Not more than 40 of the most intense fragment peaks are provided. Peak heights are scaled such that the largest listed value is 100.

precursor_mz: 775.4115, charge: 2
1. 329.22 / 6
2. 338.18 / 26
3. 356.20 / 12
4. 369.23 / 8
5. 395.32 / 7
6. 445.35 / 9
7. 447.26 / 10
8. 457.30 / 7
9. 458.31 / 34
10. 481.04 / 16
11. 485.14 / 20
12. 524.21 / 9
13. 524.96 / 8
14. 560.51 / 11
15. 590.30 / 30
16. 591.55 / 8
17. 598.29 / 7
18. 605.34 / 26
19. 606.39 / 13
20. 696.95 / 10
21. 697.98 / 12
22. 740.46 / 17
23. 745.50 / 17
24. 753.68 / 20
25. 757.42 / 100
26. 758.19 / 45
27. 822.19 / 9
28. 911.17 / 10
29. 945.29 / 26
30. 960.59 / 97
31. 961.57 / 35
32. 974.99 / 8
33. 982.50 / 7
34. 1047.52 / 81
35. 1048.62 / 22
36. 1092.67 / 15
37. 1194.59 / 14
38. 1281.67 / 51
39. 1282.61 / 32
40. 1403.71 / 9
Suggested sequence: [Acetyl]-LLSFSPEEFPTLK, 85%; else none of these, 15%
Modifications: acetylation on the N-terminus
Monoisotopic mass: 1548.8076 Da
Matched intensity: 60%
Protein match: Protein PRRC2B (PRRC2B, Q5JSZ5)
Residues: 164-176
Taxon: Homo sapiens
Observed mass: 1548.808 Da
Residues the ladder does not order: P6-E8, P10-L12
Peak annotations:
mz,ion
338.18,b3-H2O
356.20,b3
458.31,y4
481.04,y8++
485.14,b4-H2O
524.21,y9++
590.30,b5
598.29,y10++
605.34,y5
606.39,y5 isotope
697.98,y12++
960.59,y8
961.57,y8 isotope
1047.52,y9
1048.62,y9 isotope
1194.59,y10
1281.67,y11
1282.61,y11 isotope
1403.71,b12

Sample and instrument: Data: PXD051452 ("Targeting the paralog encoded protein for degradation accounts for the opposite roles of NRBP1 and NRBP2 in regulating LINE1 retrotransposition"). The analysed material came from Homo sapiens. Recorded for this sample: strain: MCF-7; material: cells; extract: immunoprecipitate, in-gel trypsin digest. The digest was prepared with trypsin. The fragment scans are low resolution (about ±0.5 m/z).